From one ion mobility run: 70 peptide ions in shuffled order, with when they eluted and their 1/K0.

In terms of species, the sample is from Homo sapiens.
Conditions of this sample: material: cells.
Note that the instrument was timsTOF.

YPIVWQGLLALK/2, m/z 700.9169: 84.8 min, 1/K0 1.004
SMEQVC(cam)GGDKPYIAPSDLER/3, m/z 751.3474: 40.4 min, 1/K0 0.887
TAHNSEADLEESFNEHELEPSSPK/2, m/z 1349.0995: 38.8 min, 1/K0 1.320
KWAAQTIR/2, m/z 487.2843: 13.6 min, 1/K0 0.844
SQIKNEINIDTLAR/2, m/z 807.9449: 40.3 min, 1/K0 1.067
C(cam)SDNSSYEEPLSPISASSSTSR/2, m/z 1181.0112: 40.5 min, 1/K0 1.224
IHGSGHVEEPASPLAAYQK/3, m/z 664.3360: 25.9 min, 1/K0 0.889
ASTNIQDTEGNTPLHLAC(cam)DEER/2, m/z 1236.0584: 37.3 min, 1/K0 1.300
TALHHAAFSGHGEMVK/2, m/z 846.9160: 10.8 min, 1/K0 1.114
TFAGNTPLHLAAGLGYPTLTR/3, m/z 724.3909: 68.6 min, 1/K0 0.941
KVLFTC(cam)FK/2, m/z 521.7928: 34.3 min, 1/K0 0.871
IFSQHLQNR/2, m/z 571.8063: 12.9 min, 1/K0 0.921
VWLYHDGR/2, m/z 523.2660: 25.7 min, 1/K0 0.882
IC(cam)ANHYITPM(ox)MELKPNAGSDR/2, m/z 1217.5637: 36.4 min, 1/K0 1.287
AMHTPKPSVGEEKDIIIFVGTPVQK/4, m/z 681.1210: 51.5 min, 1/K0 0.976
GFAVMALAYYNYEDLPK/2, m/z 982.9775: 83.0 min, 1/K0 1.294
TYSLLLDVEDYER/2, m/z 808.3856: 73.4 min, 1/K0 1.069
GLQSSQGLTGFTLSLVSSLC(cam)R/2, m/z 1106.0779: 87.7 min, 1/K0 1.252
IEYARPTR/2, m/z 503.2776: 9.3 min, 1/K0 0.850
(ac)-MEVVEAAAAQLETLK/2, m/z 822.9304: 89.9 min, 1/K0 1.152
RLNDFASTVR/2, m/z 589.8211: 22.5 min, 1/K0 0.917
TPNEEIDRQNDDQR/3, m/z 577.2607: 8.1 min, 1/K0 0.790
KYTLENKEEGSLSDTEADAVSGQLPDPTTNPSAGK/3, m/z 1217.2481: 43.4 min, 1/K0 1.149
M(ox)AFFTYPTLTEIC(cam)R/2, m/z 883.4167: 74.1 min, 1/K0 1.127
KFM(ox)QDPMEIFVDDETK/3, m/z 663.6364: 59.8 min, 1/K0 0.867
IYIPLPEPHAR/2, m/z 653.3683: 50.3 min, 1/K0 0.960
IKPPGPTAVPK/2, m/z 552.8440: 19.0 min, 1/K0 0.914
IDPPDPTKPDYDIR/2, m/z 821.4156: 35.2 min, 1/K0 1.052
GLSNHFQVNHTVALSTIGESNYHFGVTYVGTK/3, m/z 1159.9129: 57.3 min, 1/K0 1.207
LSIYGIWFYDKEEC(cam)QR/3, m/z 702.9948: 72.3 min, 1/K0 0.892
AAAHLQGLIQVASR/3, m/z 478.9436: 39.9 min, 1/K0 0.772
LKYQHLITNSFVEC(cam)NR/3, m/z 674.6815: 38.1 min, 1/K0 0.893
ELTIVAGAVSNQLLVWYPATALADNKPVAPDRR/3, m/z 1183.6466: 83.0 min, 1/K0 1.289
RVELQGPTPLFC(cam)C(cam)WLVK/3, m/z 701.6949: 77.1 min, 1/K0 0.869
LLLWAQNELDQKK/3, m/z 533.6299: 52.9 min, 1/K0 0.810
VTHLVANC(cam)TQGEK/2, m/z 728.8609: 9.0 min, 1/K0 1.023
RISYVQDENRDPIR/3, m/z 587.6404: 19.2 min, 1/K0 0.877
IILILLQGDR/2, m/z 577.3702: 73.7 min, 1/K0 0.897
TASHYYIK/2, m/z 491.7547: 10.5 min, 1/K0 0.868
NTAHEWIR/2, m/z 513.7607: 14.8 min, 1/K0 0.877
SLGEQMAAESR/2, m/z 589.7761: 18.7 min, 1/K0 0.901
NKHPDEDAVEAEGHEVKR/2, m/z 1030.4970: 7.8 min, 1/K0 1.159
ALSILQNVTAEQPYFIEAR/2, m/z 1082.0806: 79.9 min, 1/K0 1.224
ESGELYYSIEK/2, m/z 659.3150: 37.9 min, 1/K0 0.952
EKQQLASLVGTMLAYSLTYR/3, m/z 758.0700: 87.4 min, 1/K0 0.920
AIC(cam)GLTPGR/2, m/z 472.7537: 23.3 min, 1/K0 0.823
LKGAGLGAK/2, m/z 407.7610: 24.0 min, 1/K0 0.780
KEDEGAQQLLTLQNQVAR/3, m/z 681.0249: 45.8 min, 1/K0 0.875
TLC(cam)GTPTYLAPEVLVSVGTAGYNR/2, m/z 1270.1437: 80.5 min, 1/K0 1.330
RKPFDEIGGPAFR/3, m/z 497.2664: 35.1 min, 1/K0 0.805
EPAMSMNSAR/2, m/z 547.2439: 15.1 min, 1/K0 0.875
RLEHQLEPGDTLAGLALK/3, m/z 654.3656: 49.7 min, 1/K0 0.895
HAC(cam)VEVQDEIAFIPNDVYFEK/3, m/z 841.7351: 71.9 min, 1/K0 0.951
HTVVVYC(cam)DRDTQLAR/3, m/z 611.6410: 20.8 min, 1/K0 0.920
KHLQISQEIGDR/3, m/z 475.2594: 15.2 min, 1/K0 0.784
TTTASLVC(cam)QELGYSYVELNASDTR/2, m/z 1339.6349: 73.3 min, 1/K0 1.326
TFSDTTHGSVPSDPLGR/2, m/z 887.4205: 33.5 min, 1/K0 1.102
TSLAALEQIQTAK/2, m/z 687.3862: 47.4 min, 1/K0 1.004
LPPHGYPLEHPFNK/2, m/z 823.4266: 31.5 min, 1/K0 1.070
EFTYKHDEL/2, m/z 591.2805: 24.3 min, 1/K0 0.917
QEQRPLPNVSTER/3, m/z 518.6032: 16.8 min, 1/K0 0.825
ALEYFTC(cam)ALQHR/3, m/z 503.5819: 48.7 min, 1/K0 0.804
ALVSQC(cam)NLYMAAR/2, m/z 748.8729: 44.3 min, 1/K0 1.039
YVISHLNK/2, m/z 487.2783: 14.9 min, 1/K0 0.865
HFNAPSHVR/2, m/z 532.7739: 7.7 min, 1/K0 0.890
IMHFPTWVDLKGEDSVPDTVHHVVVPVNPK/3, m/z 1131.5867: 65.0 min, 1/K0 1.222
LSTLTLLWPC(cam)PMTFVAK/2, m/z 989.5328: 89.7 min, 1/K0 1.199
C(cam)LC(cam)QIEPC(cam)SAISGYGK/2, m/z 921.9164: 46.6 min, 1/K0 1.118
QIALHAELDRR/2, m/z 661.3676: 20.7 min, 1/K0 0.984
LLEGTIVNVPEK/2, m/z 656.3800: 47.6 min, 1/K0 0.978